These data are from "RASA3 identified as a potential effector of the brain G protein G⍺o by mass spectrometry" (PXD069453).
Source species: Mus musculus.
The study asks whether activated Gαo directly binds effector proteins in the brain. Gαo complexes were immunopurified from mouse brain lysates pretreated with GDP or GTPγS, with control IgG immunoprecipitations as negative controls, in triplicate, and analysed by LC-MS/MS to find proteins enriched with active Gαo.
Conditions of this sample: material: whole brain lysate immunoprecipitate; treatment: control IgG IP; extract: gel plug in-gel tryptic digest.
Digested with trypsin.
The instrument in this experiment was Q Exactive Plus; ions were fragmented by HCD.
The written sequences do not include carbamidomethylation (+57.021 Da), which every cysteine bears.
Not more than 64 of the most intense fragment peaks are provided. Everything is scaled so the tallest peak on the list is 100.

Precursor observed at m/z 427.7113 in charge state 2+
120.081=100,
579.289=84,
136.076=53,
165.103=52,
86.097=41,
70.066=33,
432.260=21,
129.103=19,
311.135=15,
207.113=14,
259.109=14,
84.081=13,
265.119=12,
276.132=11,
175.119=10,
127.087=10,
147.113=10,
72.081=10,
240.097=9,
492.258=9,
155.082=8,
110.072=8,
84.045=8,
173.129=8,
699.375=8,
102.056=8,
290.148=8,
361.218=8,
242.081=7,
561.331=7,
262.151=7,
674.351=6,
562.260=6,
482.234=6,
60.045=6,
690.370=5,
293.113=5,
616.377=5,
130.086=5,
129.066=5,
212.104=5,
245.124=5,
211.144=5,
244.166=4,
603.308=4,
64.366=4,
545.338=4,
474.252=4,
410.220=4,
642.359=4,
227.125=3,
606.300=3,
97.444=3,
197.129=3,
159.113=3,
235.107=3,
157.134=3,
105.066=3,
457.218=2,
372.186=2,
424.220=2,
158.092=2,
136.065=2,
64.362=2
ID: FQPGYRS
Chance of being right: 0.60
Precursor neutral mass: 853.408 Da
Labelled peaks: 262.151 is y_2 +RS; 482.234 is y_4 +GY; 579.289 is y_5 +P; 290.148 is y_5++; 276.132 is b_2 +FQ; 245.124 is y_2-NH3; 562.260 is y_5-NH3; 259.109 is b_2-NH3; 127.087 is internal PG-CO; 155.082 is internal PG; 60.045 is imm S; 70.066 is imm P; 84.045 is imm Q-NH3; 120.081 is imm F; 136.076 is imm Y